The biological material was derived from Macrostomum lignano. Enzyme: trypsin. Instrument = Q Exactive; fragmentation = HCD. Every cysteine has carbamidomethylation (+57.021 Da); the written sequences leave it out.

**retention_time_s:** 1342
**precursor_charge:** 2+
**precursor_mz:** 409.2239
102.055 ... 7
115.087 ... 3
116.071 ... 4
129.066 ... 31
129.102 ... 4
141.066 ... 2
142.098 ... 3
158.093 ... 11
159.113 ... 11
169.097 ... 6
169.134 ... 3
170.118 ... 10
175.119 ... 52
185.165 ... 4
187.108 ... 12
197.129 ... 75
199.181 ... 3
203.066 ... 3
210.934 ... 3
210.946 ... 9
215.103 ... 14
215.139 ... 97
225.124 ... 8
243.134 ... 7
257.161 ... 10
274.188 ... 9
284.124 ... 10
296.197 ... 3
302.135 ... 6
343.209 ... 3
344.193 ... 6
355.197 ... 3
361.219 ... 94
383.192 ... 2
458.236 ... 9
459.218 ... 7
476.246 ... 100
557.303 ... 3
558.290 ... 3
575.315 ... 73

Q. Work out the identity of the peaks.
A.
ion	m/z
y1+	175.119
y2+	274.188
y3+	361.219
y4+	476.246
y5+	575.315
b2+	243.134
y1-NH3+	158.093
y2-NH3+	257.161
y3-H2O+	343.209
y3-NH3+	344.193
y4-H2O+	458.236
y4-NH3+	459.218
y5-H2O+	557.303
y5-NH3+	558.290
b2-H2O+	225.124
a1+	102.055
a2+	215.139
internal SV-CO	159.113
internal SV-H2O	169.097
internal SV	187.108
internal DS	203.066
internal VD	215.103
internal VDS-H2O	284.124
internal VDS	302.135

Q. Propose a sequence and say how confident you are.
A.
1. EIVDSVR [99%]

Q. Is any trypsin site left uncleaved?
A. No missed cleavages.

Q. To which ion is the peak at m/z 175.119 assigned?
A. The peak at m/z 175.119 is the ion y1+, which here means the last residue (R), charge 1+.

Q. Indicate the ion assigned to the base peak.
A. It is y4+ at m/z 476.246: the last 4 residues (DSVR), charge 1+.

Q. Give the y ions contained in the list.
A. y1, y2, y3, y4 and y5.